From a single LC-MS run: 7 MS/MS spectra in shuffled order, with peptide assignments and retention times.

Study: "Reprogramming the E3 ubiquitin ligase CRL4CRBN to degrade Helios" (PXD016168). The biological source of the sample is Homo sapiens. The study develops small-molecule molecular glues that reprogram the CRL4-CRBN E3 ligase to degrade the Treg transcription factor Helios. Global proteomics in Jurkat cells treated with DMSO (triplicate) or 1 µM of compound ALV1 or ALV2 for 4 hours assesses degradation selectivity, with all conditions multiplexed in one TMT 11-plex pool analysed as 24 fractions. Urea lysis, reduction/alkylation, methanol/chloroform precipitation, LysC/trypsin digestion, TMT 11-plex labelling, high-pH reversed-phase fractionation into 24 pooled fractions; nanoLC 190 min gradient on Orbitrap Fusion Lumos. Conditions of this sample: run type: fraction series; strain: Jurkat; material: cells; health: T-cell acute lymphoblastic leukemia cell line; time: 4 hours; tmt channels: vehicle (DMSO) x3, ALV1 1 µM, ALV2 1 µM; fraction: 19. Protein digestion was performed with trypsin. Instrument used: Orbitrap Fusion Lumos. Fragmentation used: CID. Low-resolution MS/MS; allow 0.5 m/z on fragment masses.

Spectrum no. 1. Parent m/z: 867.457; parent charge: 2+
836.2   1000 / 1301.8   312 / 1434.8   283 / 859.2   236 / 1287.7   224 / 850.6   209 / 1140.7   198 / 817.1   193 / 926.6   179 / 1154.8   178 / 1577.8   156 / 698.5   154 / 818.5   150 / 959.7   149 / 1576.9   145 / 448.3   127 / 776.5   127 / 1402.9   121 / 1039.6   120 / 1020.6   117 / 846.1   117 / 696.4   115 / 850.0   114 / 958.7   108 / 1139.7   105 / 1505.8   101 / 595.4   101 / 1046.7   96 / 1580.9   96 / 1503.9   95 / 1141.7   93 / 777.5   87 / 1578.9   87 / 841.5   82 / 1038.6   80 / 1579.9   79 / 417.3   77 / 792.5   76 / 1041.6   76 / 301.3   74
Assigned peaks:
301.3: b1+
448.3: b2+
595.4: b3+
696.4: b4+
776.5: y7+
841.5: b5-H2O+
958.7: b6+
1020.6: y9-H2O+
1038.6: y9+
1139.7: y10+
1140.7: b8-H2O+
1141.7: b8-H2O+ M+1
Plausible peptides:
- (tmt)-AFFTYVSLSQEGR [99%]
Retention time: 167.0 min

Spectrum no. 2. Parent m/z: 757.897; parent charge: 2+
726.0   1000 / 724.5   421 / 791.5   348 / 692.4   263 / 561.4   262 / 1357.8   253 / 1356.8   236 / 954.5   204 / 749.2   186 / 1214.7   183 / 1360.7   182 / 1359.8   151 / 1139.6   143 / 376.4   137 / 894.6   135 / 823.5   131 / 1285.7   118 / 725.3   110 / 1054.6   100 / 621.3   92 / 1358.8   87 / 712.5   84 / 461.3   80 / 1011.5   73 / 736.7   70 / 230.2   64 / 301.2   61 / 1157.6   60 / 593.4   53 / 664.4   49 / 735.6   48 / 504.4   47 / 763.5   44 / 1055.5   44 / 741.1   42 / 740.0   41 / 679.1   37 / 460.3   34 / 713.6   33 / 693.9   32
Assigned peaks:
301.2: b1+
376.4: y1+
461.3: b2+
504.4: y2+
561.4: y3+
593.4: a3+
621.3: b3+
664.4: a4+
692.4: b4+
724.5: y4+
749.2: prec-H2O++
763.5: a5+
791.5: b5+
823.5: y5+
894.6: y6+
954.5: b6+
1011.5: b7+
1054.6: y7+
1055.5: y7+ M+1
1139.6: b8+
1214.7: y8+
Plausible peptides:
- (tmt)-AC(cam)C(cam)AVYGQK(tmt) [99%]
Retention time: 37.9 min

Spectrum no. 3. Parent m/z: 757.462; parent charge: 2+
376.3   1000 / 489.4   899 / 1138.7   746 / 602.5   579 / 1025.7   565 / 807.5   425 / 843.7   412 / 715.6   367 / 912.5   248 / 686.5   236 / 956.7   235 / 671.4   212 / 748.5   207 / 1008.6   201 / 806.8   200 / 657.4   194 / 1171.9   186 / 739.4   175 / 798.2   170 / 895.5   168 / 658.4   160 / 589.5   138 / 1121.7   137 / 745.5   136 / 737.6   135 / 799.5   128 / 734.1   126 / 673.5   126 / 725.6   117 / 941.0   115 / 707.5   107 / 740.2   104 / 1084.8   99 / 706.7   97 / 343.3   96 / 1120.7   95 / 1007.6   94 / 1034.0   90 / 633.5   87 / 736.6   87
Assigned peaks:
343.3: b3+
376.3: y1+
489.4: y2+
602.5: y3+
671.4: b6+
715.6: y4+
748.5: prec-H2O++
799.5: b7+
843.7: y5+
895.5: b8-NH3+
912.5: b8+
956.7: y6+
1007.6: b9-H2O+
1008.6: b9-NH3+
1025.7: b9+
1084.8: y7+
1120.7: b10-H2O+
1121.7: b10-NH3+
1138.7: b10+
1171.9: y8+
Plausible peptides:
- NDLSQLQLLIK(tmt) [99%]
Retention time: 178.7 min

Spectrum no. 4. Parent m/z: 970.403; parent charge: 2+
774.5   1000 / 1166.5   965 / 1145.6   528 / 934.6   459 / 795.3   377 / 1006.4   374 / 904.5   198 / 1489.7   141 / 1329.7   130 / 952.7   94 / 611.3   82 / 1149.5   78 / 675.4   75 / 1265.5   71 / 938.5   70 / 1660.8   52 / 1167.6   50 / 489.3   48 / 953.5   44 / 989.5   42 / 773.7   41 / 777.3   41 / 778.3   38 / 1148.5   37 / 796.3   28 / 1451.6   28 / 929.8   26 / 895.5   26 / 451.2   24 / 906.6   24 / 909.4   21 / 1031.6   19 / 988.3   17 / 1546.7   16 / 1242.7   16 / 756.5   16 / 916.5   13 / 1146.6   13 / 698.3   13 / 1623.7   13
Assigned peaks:
451.2: y4+
489.3: b3+
611.3: y5+
675.4: b4+
698.3: y6+
756.5: b5-H2O+
774.5: b5+
777.3: y7-H2O+
795.3: y7+
796.3: y7+ M+1
906.6: a6+
909.4: y8+
916.5: b6-H2O+
934.6: b6+
988.3: y9-H2O+
989.5: y9-NH3+
1006.4: y9+
1031.6: b7+
1145.6: b8+
1146.6: b8+ M+1
1148.5: y10-H2O+
1149.5: y10-NH3+
1166.5: y10+
1167.6: y10+ M+1
1242.7: b9+
1265.5: y11+
1329.7: b10+
1451.6: y12+
1489.7: b11+
1546.7: b12+
1623.7: y14+
1660.8: b13+
Plausible peptides:
- (tmt)-SGDWVC(cam)PNPSC(cam)GNM(ox)N [99%]
Retention time: 68.1 min

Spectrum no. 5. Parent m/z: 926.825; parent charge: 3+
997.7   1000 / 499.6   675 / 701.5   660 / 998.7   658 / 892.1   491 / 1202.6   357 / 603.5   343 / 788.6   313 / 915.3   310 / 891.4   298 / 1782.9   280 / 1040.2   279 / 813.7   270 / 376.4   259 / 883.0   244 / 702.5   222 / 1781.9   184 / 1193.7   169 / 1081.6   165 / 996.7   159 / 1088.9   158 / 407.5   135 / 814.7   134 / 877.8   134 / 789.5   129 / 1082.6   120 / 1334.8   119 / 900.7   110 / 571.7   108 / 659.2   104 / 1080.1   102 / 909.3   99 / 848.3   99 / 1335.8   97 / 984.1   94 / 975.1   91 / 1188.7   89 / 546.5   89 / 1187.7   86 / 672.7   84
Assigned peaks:
376.4: y1+
407.5: y6++
499.6: y8++
546.5: y3+
571.7: y10++
603.5: y4+
672.7: y12++
701.5: b5+
702.5: b5+ M+1
788.6: b6+
789.5: b6+ M+1
813.7: y6+
814.7: y6+ M+1
848.3: b15++
900.7: y7+
997.7: y8+
998.7: y8+ M+1
1088.9: b20++
1187.7: b10+
1202.6: b23++
1334.8: b11+
1335.8: b11+ M+1
1781.9: b16+
Plausible peptides:
- (tmt)-SSPSISPNTSFTSDGSPSPLGGIK(tmt) [99%]
Retention time: 150.9 min

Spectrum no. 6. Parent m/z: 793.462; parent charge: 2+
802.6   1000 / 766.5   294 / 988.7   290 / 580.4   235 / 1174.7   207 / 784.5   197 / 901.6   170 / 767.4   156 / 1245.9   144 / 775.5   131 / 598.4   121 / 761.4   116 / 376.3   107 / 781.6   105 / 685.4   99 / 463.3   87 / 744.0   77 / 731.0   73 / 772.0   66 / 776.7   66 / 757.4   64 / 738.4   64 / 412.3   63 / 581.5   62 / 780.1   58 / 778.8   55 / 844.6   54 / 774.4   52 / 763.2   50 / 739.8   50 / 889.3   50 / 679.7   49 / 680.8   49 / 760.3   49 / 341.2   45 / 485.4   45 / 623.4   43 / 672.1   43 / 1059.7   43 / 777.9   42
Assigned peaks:
341.2: b3+
376.3: y1+
412.3: b4+
463.3: y2+
580.4: b5-H2O+
581.5: b5-H2O+ M+1
598.4: b5+
623.4: y9++
685.4: b6+
766.5: b7-H2O+
802.6: y5+
901.6: y6+
988.7: y7+
1174.7: y8+
1245.9: y9+
Plausible peptides:
- NLIAWSVPLESK(tmt) [99%]
Retention time: 173.9 min

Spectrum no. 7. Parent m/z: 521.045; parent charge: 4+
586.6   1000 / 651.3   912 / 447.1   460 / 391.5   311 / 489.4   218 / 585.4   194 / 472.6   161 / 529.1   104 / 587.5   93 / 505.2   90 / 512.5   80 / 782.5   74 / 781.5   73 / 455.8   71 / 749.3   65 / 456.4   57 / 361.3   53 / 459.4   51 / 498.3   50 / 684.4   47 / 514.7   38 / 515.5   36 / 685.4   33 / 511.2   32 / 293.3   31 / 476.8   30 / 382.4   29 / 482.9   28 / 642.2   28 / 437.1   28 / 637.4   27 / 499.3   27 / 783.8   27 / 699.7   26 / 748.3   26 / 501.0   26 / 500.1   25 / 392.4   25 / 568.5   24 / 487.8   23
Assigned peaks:
361.3: y2+
391.5: y6++
455.8: y7++
472.6: b5++
498.3: y3+
529.1: b6++
585.4: y4+
586.6: b7++
651.3: b8++
684.4: y5+
781.5: y6+
Plausible peptides:
- (tmt)-K(tmt)PTSALDEPVSHWR [99%]
Retention time: 65.5 min